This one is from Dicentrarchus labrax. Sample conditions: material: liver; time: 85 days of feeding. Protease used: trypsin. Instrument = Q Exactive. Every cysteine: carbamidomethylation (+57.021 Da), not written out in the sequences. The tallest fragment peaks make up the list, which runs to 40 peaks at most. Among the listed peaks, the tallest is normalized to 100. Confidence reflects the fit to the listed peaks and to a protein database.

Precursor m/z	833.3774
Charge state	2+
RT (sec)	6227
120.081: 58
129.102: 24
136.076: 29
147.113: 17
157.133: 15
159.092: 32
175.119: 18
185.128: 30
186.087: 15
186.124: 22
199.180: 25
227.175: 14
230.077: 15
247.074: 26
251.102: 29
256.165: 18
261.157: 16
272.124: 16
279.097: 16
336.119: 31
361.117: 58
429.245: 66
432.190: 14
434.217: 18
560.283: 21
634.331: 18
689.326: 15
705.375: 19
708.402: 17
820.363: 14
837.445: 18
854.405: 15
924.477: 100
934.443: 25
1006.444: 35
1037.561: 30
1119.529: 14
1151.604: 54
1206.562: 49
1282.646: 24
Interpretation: MDNVSLWMEHFEK
Posterior probability: 99%
Calculated mass: 1664.7327 Da
Precursor error: +4.5 ppm
Share of listed intensity explained: 33%
Backbone bonds with an ion: 9 of 12
From protein: Multifunctional protein CAD (cad, A0A8C4HKD8)
Protein positions: 1580-1592
Organism: Dicentrarchus labrax
Order not fixed by the main ion series: M1-D2, H10-E12
Fragment matches:
- 120.081: F immonium
- 129.102: y1-H2O
- 147.113: y1
- 159.092: W immonium
- 247.074: b2
- 361.117: b3
- 560.283: y4
- 689.326: y5
- 820.363: y6
- 1006.444: y7
- 1119.529: y8
- 1206.562: y9